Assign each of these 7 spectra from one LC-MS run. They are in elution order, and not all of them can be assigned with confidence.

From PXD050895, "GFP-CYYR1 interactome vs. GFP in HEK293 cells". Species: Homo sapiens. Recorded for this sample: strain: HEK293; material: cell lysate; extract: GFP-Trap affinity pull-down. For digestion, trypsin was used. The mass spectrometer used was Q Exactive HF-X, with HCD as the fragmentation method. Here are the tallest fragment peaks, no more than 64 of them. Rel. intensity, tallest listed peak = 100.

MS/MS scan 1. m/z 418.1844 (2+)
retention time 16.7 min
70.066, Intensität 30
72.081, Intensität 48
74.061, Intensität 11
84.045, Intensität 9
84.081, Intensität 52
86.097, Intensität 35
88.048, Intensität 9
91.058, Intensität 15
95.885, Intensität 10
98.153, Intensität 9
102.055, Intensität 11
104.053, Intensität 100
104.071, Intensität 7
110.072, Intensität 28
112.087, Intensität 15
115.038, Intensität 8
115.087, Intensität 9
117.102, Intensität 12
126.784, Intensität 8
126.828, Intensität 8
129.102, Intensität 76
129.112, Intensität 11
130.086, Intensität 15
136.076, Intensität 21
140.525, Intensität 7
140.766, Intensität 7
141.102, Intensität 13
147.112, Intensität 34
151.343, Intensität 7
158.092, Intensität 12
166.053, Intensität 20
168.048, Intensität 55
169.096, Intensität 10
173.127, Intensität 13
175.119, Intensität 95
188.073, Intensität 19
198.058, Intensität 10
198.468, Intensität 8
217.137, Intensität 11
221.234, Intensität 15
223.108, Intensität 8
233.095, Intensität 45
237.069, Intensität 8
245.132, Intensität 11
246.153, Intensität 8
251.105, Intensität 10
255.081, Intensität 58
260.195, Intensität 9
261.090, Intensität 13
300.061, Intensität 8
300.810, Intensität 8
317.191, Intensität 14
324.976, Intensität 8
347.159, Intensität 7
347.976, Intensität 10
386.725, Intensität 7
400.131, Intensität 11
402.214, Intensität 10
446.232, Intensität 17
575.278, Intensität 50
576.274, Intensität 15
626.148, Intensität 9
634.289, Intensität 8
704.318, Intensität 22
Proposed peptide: MEEEAAR (99%)
Formula: C32H54N10O14S
Error: +0.1 ppm
Organism: Homo sapiens
Assignments:
70.066, Intensität 30 (?)
72.081, Intensität 48 (?)
74.061, Intensität 11 (?)
84.045, Intensität 9 (imm E-H2O)
84.081, Intensität 52 (?)
86.097, Intensität 35 (?)
88.048, Intensität 9 (?)
91.058, Intensität 15 (?)
95.885, Intensität 10 (?)
98.153, Intensität 9 (?)
102.055, Intensität 11 (imm E)
104.053, Intensität 100 (imm M)
104.071, Intensität 7 (?)
110.072, Intensität 28 (?)
112.087, Intensität 15 (imm R-NH3)
115.038, Intensität 8 (?)
115.087, Intensität 9 (?)
117.102, Intensität 12 (?)
126.784, Intensität 8 (?)
126.828, Intensität 8 (?)
129.102, Intensität 76 (?)
129.112, Intensität 11 (imm R)
130.086, Intensität 15 (?)
136.076, Intensität 21 (?)
140.525, Intensität 7 (?)
140.766, Intensität 7 (?)
141.102, Intensität 13 (?)
147.112, Intensität 34 (?)
151.343, Intensität 7 (?)
158.092, Intensität 12 (y1-NH3)
166.053, Intensität 20 (?)
168.048, Intensität 55 (?)
169.096, Intensität 10 (?)
173.127, Intensität 13 (?)
175.119, Intensität 95 (y1)
188.073, Intensität 19 (?)
198.058, Intensität 10 (?)
198.468, Intensität 8 (?)
217.137, Intensität 11 (?)
221.234, Intensität 15 (?)
223.108, Intensität 8 (?)
233.095, Intensität 45 (a2)
237.069, Intensität 8 (?)
245.132, Intensität 11 (?)
246.153, Intensität 8 (y2)
251.105, Intensität 10 (?)
255.081, Intensität 58 (?)
260.195, Intensität 9 (?)
261.090, Intensität 13 (b2)
300.061, Intensität 8 (?)
300.810, Intensität 8 (?)
317.191, Intensität 14 (y3)
324.976, Intensität 8 (?)
347.159, Intensität 7 (?)
347.976, Intensität 10 (?)
386.725, Intensität 7 (?)
400.131, Intensität 11 (?)
402.214, Intensität 10 (?)
446.232, Intensität 17 (y4)
575.278, Intensität 50 (y5)
576.274, Intensität 15 (?)
626.148, Intensität 9 (?)
634.289, Intensität 8 (?)
704.318, Intensität 22 (y6)

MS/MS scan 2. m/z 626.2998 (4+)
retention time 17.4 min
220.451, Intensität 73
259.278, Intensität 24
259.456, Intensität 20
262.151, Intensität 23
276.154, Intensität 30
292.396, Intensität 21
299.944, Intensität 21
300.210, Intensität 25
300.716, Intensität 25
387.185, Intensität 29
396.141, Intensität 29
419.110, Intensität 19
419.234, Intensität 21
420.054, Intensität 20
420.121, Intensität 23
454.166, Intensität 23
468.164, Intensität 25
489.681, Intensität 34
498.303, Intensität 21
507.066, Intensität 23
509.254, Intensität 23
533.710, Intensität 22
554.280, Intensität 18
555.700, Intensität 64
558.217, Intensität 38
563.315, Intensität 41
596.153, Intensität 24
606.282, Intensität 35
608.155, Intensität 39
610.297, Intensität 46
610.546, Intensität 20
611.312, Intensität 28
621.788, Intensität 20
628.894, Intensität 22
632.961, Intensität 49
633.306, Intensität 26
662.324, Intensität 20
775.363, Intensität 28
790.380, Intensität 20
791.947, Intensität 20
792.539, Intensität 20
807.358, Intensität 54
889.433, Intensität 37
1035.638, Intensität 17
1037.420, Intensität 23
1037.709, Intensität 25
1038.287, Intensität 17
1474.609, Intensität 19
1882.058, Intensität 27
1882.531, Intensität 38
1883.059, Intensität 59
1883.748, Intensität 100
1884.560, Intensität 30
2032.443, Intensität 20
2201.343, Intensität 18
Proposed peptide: ALM[Oxidation]HHPDRHSGASAEVQKEEEK (60%)
Assignments:
220.451, Intensität 73 (?)
259.278, Intensität 24 (?)
259.456, Intensität 20 (?)
262.151, Intensität 23 (?)
276.154, Intensität 30 (y2)
292.396, Intensität 21 (?)
299.944, Intensität 21 (?)
300.210, Intensität 25 (?)
300.716, Intensität 25 (?)
387.185, Intensität 29 (y3-H2O)
396.141, Intensität 29 (?)
419.110, Intensität 19 (?)
419.234, Intensität 21 (?)
420.054, Intensität 20 (?)
420.121, Intensität 23 (?)
454.166, Intensität 23 (?)
468.164, Intensität 25 (?)
489.681, Intensität 34 (?)
498.303, Intensität 21 (?)
507.066, Intensität 23 (?)
509.254, Intensität 23 (?)
533.710, Intensität 22 (?)
554.280, Intensität 18 (?)
555.700, Intensität 64 (?)
558.217, Intensität 38 (?)
563.315, Intensität 41 (?)
596.153, Intensität 24 (?)
606.282, Intensität 35 (b5)
608.155, Intensität 39 (?)
610.297, Intensität 46 (precursor-CH4SO++++)
610.546, Intensität 20 (precursor-CH4SO++++ M+1)
611.312, Intensität 28 (?)
621.788, Intensität 20 (precursor-H2O++++)
628.894, Intensität 22 (?)
632.961, Intensität 49 (y17+++)
633.306, Intensität 26 (?)
662.324, Intensität 20 (y5)
775.363, Intensität 28 (?)
790.380, Intensität 20 (y6)
791.947, Intensität 20 (?)
792.539, Intensität 20 (?)
807.358, Intensität 54 (b15++)
889.433, Intensität 37 (?)
1035.638, Intensität 17 (?)
1037.420, Intensität 23 (?)
1037.709, Intensität 25 (?)
1038.287, Intensität 17 (?)
1474.609, Intensität 19 (?)
1882.058, Intensität 27 (?)
1882.531, Intensität 38 (?)
1883.059, Intensität 59 (?)
1883.748, Intensität 100 (?)
1884.560, Intensität 30 (?)
2032.443, Intensität 20 (?)
2201.343, Intensität 18 (?)

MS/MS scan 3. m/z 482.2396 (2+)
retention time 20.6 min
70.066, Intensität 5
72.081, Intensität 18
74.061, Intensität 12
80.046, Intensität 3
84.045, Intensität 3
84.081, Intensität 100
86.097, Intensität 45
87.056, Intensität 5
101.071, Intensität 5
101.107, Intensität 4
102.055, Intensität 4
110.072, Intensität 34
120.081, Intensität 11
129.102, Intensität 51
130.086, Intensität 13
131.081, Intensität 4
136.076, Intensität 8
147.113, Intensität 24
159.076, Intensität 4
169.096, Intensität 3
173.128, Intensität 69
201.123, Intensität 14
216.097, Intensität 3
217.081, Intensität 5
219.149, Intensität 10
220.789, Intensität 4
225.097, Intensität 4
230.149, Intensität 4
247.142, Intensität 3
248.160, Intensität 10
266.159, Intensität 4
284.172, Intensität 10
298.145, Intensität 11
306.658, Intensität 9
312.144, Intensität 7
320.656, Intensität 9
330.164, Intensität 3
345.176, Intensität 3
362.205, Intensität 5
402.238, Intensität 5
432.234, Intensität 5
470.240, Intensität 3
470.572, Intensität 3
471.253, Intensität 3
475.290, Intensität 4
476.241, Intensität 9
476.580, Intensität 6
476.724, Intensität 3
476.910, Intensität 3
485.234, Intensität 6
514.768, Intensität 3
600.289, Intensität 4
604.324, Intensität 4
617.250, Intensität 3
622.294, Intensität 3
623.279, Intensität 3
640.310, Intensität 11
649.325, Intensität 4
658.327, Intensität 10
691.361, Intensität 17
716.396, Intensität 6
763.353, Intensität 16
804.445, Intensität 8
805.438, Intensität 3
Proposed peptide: TVYCNVHK (95%)
Formula: C42H66N12O12S
Error: +0.3 ppm
Organism: Homo sapiens
Assignments:
70.066, Intensität 5 (?)
72.081, Intensität 18 (imm V)
74.061, Intensität 12 (a1)
80.046, Intensität 3 (?)
84.045, Intensität 3 (?)
84.081, Intensität 100 (imm K-NH3)
86.097, Intensität 45 (?)
87.056, Intensität 5 (imm N)
101.071, Intensität 5 (?)
101.107, Intensität 4 (imm K)
102.055, Intensität 4 (?)
110.072, Intensität 34 (imm H)
120.081, Intensität 11 (?)
129.102, Intensität 51 (y1-H2O)
130.086, Intensität 13 (y1-NH3)
131.081, Intensität 4 (?)
136.076, Intensität 8 (imm Y)
147.113, Intensität 24 (y1)
159.076, Intensität 4 (?)
169.096, Intensität 3 (?)
173.128, Intensität 69 (a2)
201.123, Intensität 14 (b2)
216.097, Intensität 3 (?)
217.081, Intensität 5 (?)
219.149, Intensität 10 (?)
220.789, Intensität 4 (?)
225.097, Intensität 4 (?)
230.149, Intensität 4 (?)
247.142, Intensität 3 (?)
248.160, Intensität 10 (?)
266.159, Intensität 4 (y2-H2O)
284.172, Intensität 10 (y2)
298.145, Intensität 11 (?)
306.658, Intensität 9 (?)
312.144, Intensität 7 (?)
320.656, Intensität 9 (?)
330.164, Intensität 3 (?)
345.176, Intensität 3 (?)
362.205, Intensität 5 (?)
402.238, Intensität 5 (?)
432.234, Intensität 5 (?)
470.240, Intensität 3 (?)
470.572, Intensität 3 (?)
471.253, Intensität 3 (?)
475.290, Intensität 4 (?)
476.241, Intensität 9 (?)
476.580, Intensität 6 (?)
476.724, Intensität 3 (?)
476.910, Intensität 3 (?)
485.234, Intensität 6 (?)
514.768, Intensität 3 (?)
600.289, Intensität 4 (y5)
604.324, Intensität 4 (?)
617.250, Intensität 3 (?)
622.294, Intensität 3 (?)
623.279, Intensität 3 (?)
640.310, Intensität 11 (?)
649.325, Intensität 4 (?)
658.327, Intensität 10 (?)
691.361, Intensität 17 (?)
716.396, Intensität 6 (?)
763.353, Intensität 16 (y6)
804.445, Intensität 8 (?)
805.438, Intensität 3 (?)
Apparently also in the isolation window: KGTESHLSELNTK (3+), giving y2 248.160; y3 362.205; y4 475.290; y6 691.361; y7 804.445

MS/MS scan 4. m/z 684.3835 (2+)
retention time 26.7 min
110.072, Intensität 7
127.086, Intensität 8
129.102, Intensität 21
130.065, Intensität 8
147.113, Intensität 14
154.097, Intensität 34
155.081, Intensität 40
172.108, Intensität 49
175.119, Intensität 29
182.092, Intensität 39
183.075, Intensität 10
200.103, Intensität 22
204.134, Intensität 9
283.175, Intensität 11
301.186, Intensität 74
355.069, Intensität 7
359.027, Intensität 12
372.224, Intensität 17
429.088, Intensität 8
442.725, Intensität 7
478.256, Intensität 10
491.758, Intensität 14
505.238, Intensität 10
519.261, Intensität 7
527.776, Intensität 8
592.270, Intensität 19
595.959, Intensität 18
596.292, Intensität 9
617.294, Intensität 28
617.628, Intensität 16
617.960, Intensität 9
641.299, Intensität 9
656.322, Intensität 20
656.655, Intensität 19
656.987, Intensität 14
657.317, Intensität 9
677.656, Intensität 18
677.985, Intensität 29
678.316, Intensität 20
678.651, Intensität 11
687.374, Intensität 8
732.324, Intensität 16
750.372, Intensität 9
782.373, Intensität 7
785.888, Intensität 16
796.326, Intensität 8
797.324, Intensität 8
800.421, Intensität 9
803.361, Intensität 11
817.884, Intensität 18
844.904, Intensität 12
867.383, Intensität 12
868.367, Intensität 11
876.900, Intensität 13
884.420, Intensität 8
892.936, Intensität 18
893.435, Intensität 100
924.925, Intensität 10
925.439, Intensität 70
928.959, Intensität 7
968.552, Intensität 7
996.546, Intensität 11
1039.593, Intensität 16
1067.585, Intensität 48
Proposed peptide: SRAPTSVTPVAPGK (90%)
Formula: C59H102N18O19
Error: -3.2 ppm
Organism: Homo sapiens
Assignments:
110.072, Intensität 7 (?)
127.086, Intensität 8 (?)
129.102, Intensität 21 (y1-H2O)
130.065, Intensität 8 (?)
147.113, Intensität 14 (y1)
154.097, Intensität 34 (?)
155.081, Intensität 40 (?)
172.108, Intensität 49 (?)
175.119, Intensität 29 (?)
182.092, Intensität 39 (?)
183.075, Intensität 10 (?)
200.103, Intensität 22 (?)
204.134, Intensität 9 (y2)
283.175, Intensität 11 (y3-H2O)
301.186, Intensität 74 (y3)
355.069, Intensität 7 (?)
359.027, Intensität 12 (?)
372.224, Intensität 17 (y4)
429.088, Intensität 8 (?)
442.725, Intensität 7 (?)
478.256, Intensität 10 (?)
491.758, Intensität 14 (?)
505.238, Intensität 10 (?)
519.261, Intensität 7 (?)
527.776, Intensität 8 (?)
592.270, Intensität 19 (?)
595.959, Intensität 18 (?)
596.292, Intensität 9 (?)
617.294, Intensität 28 (?)
617.628, Intensität 16 (?)
617.960, Intensität 9 (?)
641.299, Intensität 9 (?)
656.322, Intensität 20 (?)
656.655, Intensität 19 (?)
656.987, Intensität 14 (?)
657.317, Intensität 9 (?)
677.656, Intensität 18 (?)
677.985, Intensität 29 (?)
678.316, Intensität 20 (?)
678.651, Intensität 11 (?)
687.374, Intensität 8 (?)
732.324, Intensität 16 (?)
750.372, Intensität 9 (?)
782.373, Intensität 7 (?)
785.888, Intensität 16 (?)
796.326, Intensität 8 (?)
797.324, Intensität 8 (?)
800.421, Intensität 9 (b8)
803.361, Intensität 11 (?)
817.884, Intensität 18 (?)
844.904, Intensität 12 (?)
867.383, Intensität 12 (?)
868.367, Intensität 11 (?)
876.900, Intensität 13 (?)
884.420, Intensität 8 (?)
892.936, Intensität 18 (?)
893.435, Intensität 100 (?)
924.925, Intensität 10 (?)
925.439, Intensität 70 (?)
928.959, Intensität 7 (?)
968.552, Intensität 7 (a10)
996.546, Intensität 11 (b10)
1039.593, Intensität 16 (a11)
1067.585, Intensität 48 (b11)

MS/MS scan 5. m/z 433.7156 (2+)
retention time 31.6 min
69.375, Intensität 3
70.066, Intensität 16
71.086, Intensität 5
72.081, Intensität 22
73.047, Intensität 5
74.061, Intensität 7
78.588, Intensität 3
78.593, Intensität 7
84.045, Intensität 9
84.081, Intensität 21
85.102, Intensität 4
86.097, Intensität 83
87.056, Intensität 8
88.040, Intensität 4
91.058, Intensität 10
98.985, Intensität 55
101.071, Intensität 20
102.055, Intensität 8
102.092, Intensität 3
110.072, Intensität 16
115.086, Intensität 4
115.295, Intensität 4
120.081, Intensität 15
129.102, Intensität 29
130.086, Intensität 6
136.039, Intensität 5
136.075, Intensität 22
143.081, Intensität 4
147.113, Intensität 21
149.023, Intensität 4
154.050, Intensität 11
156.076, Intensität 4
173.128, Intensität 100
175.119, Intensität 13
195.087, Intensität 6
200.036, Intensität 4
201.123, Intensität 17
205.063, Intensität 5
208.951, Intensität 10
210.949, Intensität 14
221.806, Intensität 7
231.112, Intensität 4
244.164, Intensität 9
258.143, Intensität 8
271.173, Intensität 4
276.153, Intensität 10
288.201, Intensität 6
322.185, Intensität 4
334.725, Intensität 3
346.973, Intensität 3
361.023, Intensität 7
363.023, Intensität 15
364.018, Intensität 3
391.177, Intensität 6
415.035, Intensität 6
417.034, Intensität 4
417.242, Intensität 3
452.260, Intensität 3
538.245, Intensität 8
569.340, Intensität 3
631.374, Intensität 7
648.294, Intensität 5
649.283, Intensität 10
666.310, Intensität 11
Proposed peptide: SLQFDEK (99%)
Formula: C38H59N9O14
Error: -1.7 ppm
Organism: Homo sapiens
Assignments:
69.375, Intensität 3 (?)
70.066, Intensität 16 (?)
71.086, Intensität 5 (?)
72.081, Intensität 22 (?)
73.047, Intensität 5 (?)
74.061, Intensität 7 (?)
78.588, Intensität 3 (?)
78.593, Intensität 7 (?)
84.045, Intensität 9 (imm E-H2O)
84.081, Intensität 21 (imm K-NH3)
85.102, Intensität 4 (?)
86.097, Intensität 83 (imm L/I)
87.056, Intensität 8 (?)
88.040, Intensität 4 (imm D)
91.058, Intensität 10 (?)
98.985, Intensität 55 (?)
101.071, Intensität 20 (imm Q)
102.055, Intensität 8 (imm E)
102.092, Intensität 3 (?)
110.072, Intensität 16 (?)
115.086, Intensität 4 (?)
115.295, Intensität 4 (?)
120.081, Intensität 15 (imm F)
129.102, Intensität 29 (y1-H2O)
130.086, Intensität 6 (y1-NH3)
136.039, Intensität 5 (?)
136.075, Intensität 22 (?)
143.081, Intensität 4 (?)
147.113, Intensität 21 (y1)
149.023, Intensität 4 (?)
154.050, Intensität 11 (?)
156.076, Intensität 4 (?)
173.128, Intensität 100 (a2)
175.119, Intensität 13 (?)
195.087, Intensität 6 (?)
200.036, Intensität 4 (?)
201.123, Intensität 17 (b2)
205.063, Intensität 5 (?)
208.951, Intensität 10 (?)
210.949, Intensität 14 (?)
221.806, Intensität 7 (?)
231.112, Intensität 4 (?)
244.164, Intensität 9 (?)
258.143, Intensität 8 (y2-H2O)
271.173, Intensität 4 (?)
276.153, Intensität 10 (y2)
288.201, Intensität 6 (?)
322.185, Intensität 4 (?)
334.725, Intensität 3 (?)
346.973, Intensität 3 (?)
361.023, Intensität 7 (?)
363.023, Intensität 15 (?)
364.018, Intensität 3 (?)
391.177, Intensität 6 (y3)
415.035, Intensität 6 (?)
417.034, Intensität 4 (?)
417.242, Intensität 3 (?)
452.260, Intensität 3 (?)
538.245, Intensität 8 (y4)
569.340, Intensität 3 (?)
631.374, Intensität 7 (?)
648.294, Intensität 5 (y5-H2O)
649.283, Intensität 10 (y5-NH3)
666.310, Intensität 11 (y5)

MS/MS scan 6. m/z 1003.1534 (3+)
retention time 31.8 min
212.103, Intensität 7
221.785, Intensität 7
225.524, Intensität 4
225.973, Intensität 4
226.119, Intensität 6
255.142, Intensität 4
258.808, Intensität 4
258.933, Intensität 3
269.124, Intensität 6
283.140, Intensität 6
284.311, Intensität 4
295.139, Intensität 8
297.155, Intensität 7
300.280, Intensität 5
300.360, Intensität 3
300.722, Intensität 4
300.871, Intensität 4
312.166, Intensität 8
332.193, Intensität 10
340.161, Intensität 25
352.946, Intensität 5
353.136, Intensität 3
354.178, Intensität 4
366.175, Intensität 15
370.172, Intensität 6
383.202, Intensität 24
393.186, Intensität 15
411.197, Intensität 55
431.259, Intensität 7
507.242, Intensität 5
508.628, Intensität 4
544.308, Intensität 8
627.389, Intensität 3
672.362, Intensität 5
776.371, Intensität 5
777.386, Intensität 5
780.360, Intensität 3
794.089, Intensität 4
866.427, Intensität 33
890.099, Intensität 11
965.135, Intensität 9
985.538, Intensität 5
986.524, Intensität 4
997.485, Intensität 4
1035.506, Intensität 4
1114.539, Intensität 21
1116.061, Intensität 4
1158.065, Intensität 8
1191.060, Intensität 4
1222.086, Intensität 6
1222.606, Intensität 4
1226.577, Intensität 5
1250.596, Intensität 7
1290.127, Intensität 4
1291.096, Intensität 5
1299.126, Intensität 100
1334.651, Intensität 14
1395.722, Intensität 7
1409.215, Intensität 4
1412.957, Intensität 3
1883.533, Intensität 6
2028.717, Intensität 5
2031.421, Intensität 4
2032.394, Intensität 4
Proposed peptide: GGPGAAPGGASPASSSSAASSPSSGRAPGAAPSAAAK (90%)
Formula: C122H199N41O48
Error: -0.2 ppm
Organism: Homo sapiens
Assignments:
212.103, Intensität 7 (b3)
221.785, Intensität 7 (?)
225.524, Intensität 4 (?)
225.973, Intensität 4 (?)
226.119, Intensität 6 (internal PGA)
255.142, Intensität 4 (?)
258.808, Intensität 4 (?)
258.933, Intensität 3 (?)
269.124, Intensität 6 (b4)
283.140, Intensität 6 (internal GPGA)
284.311, Intensität 4 (?)
295.139, Intensität 8 (?)
297.155, Intensität 7 (internal PGAA)
300.280, Intensität 5 (?)
300.360, Intensität 3 (?)
300.722, Intensität 4 (?)
300.871, Intensität 4 (?)
312.166, Intensität 8 (a5)
332.193, Intensität 10 (?)
340.161, Intensität 25 (b5)
352.946, Intensität 5 (?)
353.136, Intensität 3 (?)
354.178, Intensität 4 (?)
366.175, Intensität 15 (?)
370.172, Intensität 6 (internal PGGAS)
383.202, Intensität 24 (a6)
393.186, Intensität 15 (b6-H2O)
411.197, Intensität 55 (b6)
431.259, Intensität 7 (?)
507.242, Intensität 5 (?)
508.628, Intensität 4 (?)
544.308, Intensität 8 (y6)
627.389, Intensität 3 (?)
672.362, Intensität 5 (?)
776.371, Intensität 5 (?)
777.386, Intensität 5 (?)
780.360, Intensität 3 (b11)
794.089, Intensität 4 (?)
866.427, Intensität 33 (?)
890.099, Intensität 11 (?)
965.135, Intensität 9 (y35+++)
985.538, Intensität 5 (?)
986.524, Intensität 4 (?)
997.485, Intensität 4 (precursor-NH3+++)
1035.506, Intensität 4 (?)
1114.539, Intensität 21 (y26++)
1116.061, Intensität 4 (?)
1158.065, Intensität 8 (y27++)
1191.060, Intensität 4 (?)
1222.086, Intensität 6 (y29++)
1222.606, Intensität 4 (?)
1226.577, Intensität 5 (?)
1250.596, Intensität 7 (y30++)
1290.127, Intensität 4 (y31-H2O++)
1291.096, Intensität 5 (?)
1299.126, Intensität 100 (y31++)
1334.651, Intensität 14 (y32++)
1395.722, Intensität 7 (y16)
1409.215, Intensität 4 (?)
1412.957, Intensität 3 (?)
1883.533, Intensität 6 (?)
2028.717, Intensität 5 (?)
2031.421, Intensität 4 (?)
2032.394, Intensität 4 (?)

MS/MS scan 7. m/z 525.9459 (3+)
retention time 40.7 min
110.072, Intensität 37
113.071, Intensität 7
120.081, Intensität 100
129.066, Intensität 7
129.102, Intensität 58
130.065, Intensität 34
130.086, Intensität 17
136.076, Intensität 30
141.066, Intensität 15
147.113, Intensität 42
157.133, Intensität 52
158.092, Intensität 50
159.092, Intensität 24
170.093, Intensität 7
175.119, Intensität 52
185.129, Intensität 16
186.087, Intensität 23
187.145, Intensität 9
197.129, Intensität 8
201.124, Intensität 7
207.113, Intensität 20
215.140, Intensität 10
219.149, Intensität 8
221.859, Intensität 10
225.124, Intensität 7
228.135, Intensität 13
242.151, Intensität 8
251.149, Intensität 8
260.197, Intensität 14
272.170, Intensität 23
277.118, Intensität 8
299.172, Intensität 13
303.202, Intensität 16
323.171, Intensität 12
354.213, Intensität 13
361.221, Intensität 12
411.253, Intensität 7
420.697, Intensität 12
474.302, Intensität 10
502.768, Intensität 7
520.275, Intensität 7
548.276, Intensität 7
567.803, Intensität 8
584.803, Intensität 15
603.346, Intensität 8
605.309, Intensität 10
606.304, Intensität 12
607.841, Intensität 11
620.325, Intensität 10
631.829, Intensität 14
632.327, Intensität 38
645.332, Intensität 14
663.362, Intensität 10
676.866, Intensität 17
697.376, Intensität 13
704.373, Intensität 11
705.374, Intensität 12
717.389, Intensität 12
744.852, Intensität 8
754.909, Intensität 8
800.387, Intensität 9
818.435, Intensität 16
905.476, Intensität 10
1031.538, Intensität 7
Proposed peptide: ARYVDVLNPSGTQR (90%)
Formula: C67H110N22O22
Error: -0.4 ppm
Organism: Homo sapiens
Assignments:
110.072, Intensität 37 (?)
113.071, Intensität 7 (?)
120.081, Intensität 100 (?)
129.066, Intensität 7 (?)
129.102, Intensität 58 (?)
130.065, Intensität 34 (?)
130.086, Intensität 17 (?)
136.076, Intensität 30 (imm Y)
141.066, Intensität 15 (?)
147.113, Intensität 42 (?)
157.133, Intensität 52 (?)
158.092, Intensität 50 (y1-NH3)
159.092, Intensität 24 (?)
170.093, Intensität 7 (?)
175.119, Intensität 52 (y1)
185.129, Intensität 16 (?)
186.087, Intensität 23 (?)
187.145, Intensität 9 (?)
197.129, Intensität 8 (?)
201.124, Intensität 7 (?)
207.113, Intensität 20 (?)
215.140, Intensität 10 (?)
219.149, Intensität 8 (?)
221.859, Intensität 10 (?)
225.124, Intensität 7 (?)
228.135, Intensität 13 (?)
242.151, Intensität 8 (?)
251.149, Intensität 8 (?)
260.197, Intensität 14 (?)
272.170, Intensität 23 (?)
277.118, Intensität 8 (?)
299.172, Intensität 13 (?)
303.202, Intensität 16 (?)
323.171, Intensität 12 (y6++)
354.213, Intensität 13 (?)
361.221, Intensität 12 (?)
411.253, Intensität 7 (?)
420.697, Intensität 12 (?)
474.302, Intensität 10 (?)
502.768, Intensität 7 (?)
520.275, Intensität 7 (precursor-NH3+++)
548.276, Intensität 7 (y5)
567.803, Intensität 8 (?)
584.803, Intensität 15 (y11-NH3++)
603.346, Intensität 8 (?)
605.309, Intensität 10 (b5)
606.304, Intensität 12 (?)
607.841, Intensität 11 (?)
620.325, Intensität 10 (?)
631.829, Intensität 14 (?)
632.327, Intensität 38 (?)
645.332, Intensität 14 (y6)
663.362, Intensität 10 (?)
676.866, Intensität 17 (?)
697.376, Intensität 13 (?)
704.373, Intensität 11 (b6)
705.374, Intensität 12 (?)
717.389, Intensität 12 (?)
744.852, Intensität 8 (?)
754.909, Intensität 8 (?)
800.387, Intensität 9 (?)
818.435, Intensität 16 (?)
905.476, Intensität 10 (?)
1031.538, Intensität 7 (?)